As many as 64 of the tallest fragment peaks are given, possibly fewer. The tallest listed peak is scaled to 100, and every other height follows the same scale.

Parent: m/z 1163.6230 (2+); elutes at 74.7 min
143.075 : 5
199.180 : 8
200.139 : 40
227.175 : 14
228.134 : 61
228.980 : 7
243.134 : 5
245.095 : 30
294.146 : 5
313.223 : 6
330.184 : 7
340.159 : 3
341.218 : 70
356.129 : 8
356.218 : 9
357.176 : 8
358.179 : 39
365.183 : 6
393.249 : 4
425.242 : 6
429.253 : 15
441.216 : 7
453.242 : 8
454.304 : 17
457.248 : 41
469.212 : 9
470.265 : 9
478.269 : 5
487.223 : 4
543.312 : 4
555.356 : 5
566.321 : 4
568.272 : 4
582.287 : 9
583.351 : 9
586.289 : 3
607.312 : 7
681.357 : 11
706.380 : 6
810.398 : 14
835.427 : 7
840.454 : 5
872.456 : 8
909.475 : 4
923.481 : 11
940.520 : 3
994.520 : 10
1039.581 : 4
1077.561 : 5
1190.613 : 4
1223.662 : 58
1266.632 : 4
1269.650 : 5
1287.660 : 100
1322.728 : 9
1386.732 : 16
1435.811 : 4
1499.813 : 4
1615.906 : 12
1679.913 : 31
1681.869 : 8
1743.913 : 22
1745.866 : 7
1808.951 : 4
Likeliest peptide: NILLEPM[Oxidation]IVPGGGAIEVELAM[Oxidation]K, probability 99%
Molecular formula: C103H176N24O32S2
Calculated monoisotopic mass: 2325.2324 Da
Intensity explained: 80%
Neutral mass: 2325.231 Da
Order not fixed by the main ion series: N1-I2, P6-M7, G11-I15, M21-K22
Labelled peaks: y2 +M[Oxidation]K at 294.146, y3 +A at 365.183, y4 +L at 478.269, y5 +E at 607.312, y6 +V at 706.380, y7 +E at 835.427, y12 at 1190.613, y13 +P at 1287.660, y14 +V at 1386.732, y15 +I at 1499.813, y17 +PM[Oxidation] at 1743.913, y17++ at 872.456, b2 +NI at 228.134, b3 +L at 341.218, b4 +L at 454.304, b5 +E at 583.351, b8 +PM[Oxidation]I at 940.520, b9 +V at 1039.581, y5-CH4SO at 543.312, y13-CH4SO at 1223.662, y13-H2O at 1269.650, y14-CH4SO at 1322.728, y15-CH4SO at 1435.811, y17-CH4SO at 1679.913, y17-CH4SO++ at 840.454, y18-CH4SO at 1808.951, b5-NH3 at 566.321, b7-NH3 at 810.398, b8-NH3 at 923.481, a2 at 200.139, a3 at 313.223, internal IL-CO at 199.180, internal IL at 227.175, internal LE at 243.134, internal PM[Oxidation] at 245.095, internal PGGGA at 340.159, internal LLE at 356.218, internal PM[Oxidation]I at 358.179, internal PM[Oxidation]IV at 457.248, internal LEPM[Oxidation] at 487.223

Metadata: Conditions of this sample: organism: Metallosphaera javensis; material: whole cells; treatment: none (host monoculture). Digested with trypsin. The instrument in this experiment was Orbitrap Exploris 480; ions were fragmented by HCD.